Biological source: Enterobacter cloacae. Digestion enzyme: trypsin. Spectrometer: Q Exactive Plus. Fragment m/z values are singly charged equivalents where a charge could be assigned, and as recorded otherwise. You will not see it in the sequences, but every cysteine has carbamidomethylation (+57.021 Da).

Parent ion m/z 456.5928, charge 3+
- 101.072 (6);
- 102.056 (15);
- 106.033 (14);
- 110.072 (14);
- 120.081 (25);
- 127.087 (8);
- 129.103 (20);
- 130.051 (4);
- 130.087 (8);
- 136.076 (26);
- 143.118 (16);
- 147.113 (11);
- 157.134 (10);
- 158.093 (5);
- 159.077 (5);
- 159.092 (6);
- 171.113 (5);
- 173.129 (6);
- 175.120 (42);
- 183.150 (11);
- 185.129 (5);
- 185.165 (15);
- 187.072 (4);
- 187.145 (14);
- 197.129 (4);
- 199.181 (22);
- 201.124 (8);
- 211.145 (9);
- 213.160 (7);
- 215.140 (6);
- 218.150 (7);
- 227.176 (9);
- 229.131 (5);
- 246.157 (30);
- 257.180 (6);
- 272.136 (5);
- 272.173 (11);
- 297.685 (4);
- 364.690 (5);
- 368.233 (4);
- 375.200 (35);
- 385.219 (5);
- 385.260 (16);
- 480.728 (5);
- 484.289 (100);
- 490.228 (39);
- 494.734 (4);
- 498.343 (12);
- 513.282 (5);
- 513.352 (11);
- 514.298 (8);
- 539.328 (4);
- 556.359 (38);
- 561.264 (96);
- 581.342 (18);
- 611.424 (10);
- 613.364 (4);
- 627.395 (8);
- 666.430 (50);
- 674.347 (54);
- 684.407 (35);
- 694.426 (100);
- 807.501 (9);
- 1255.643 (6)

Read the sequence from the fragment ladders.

From precursor m/z 456.5928 and charge 3+, the neutral mass comes to 1366.757 Da.

y series, C-terminal end first, starting from the mass of water plus a proton (19.018):
y1 175.120: +156.102 = R
y2 246.157: +71.037 = A
y3 375.200: +129.043 = E
y4 490.228: +115.028 = D
y5 561.264: +71.036 = A
y6 674.347: +113.083 = L/I
Last y -> MH+ (whole peptide): 693.42 = a gap (residues unknown)

In the b series, reading runs from the N-terminus and begins at a proton (1.007):
b2 272.136: +271.129 = a gap (could be D + R, in either order)
b3 385.219: +113.083 = L/I
b4 484.289: +99.070 = V
b5 581.342: +97.053 = P
b6 694.426: +113.084 = L/I

These steps get as far as (271.129 Da)LVPLLADEAR, leaving the gaps open. L is written for L/I.

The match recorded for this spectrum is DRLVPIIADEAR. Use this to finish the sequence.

DR weighs 271.128, for the gap of 271.129.
Peptide mass: 1366.757 Da (calculated).

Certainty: 0.99
Ion assignments: 175.120 y1, 246.157 y2, 375.200 y3, 490.228 y4, 561.264 y5, 674.347 y6, 272.136 b2, 385.219 b3, 484.289 b4, 581.342 b5, 694.426 b6, 158.093 y1-NH3, 229.131 y2-NH3, 666.430 a6, 157.134 internal-IA-CO, 159.077 internal-AD-CO, 183.150 internal-PI-CO, 185.129 internal-IA, 185.165 internal-LV-CO, 187.072 internal-AD, 197.129 internal-VP, 199.181 internal-II-CO, 211.145 internal-PI, 213.160 internal-LV, 227.176 internal-II, 102.056 imm(E)